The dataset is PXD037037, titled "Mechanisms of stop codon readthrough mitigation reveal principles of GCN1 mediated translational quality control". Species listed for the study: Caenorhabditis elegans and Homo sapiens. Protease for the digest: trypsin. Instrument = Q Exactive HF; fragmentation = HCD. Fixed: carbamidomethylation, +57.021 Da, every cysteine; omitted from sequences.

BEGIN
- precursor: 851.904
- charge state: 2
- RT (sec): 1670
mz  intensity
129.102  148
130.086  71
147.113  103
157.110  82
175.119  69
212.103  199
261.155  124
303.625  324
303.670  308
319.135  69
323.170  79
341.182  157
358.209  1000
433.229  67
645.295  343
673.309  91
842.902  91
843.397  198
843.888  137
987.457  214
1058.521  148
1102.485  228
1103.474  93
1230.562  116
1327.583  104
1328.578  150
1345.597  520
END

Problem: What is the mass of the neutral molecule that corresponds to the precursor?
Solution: 1701.793 Da; that is (m/z − 1.00728) times 2.

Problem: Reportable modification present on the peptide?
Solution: No, there is none to report.

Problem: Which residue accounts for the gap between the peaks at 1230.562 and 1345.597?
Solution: Observed difference: 115.035. Matching residue: aspartate (D). Residue mass: 115.027.

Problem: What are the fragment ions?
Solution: y1+ +K = 147.113, y2+ +N = 261.155, y3+ +P = 358.209, y10+ = 1058.521, b5+ = 645.295, b9+ = 987.457, b10+ +D = 1102.485, b11+ +K = 1230.562, b12+ +D = 1345.597, b12++ = 673.309, y1-H2O+ = 129.102, y1-NH3+ = 130.086, y3-NH3+ = 341.182, b12-H2O+ = 1327.583, b12-NH3+ = 1328.578, prec-H2O++ = 842.902, prec-NH3++ = 843.397, int. PN = 212.103

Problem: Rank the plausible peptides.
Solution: RPFEDGLGDDKDPNK - 99%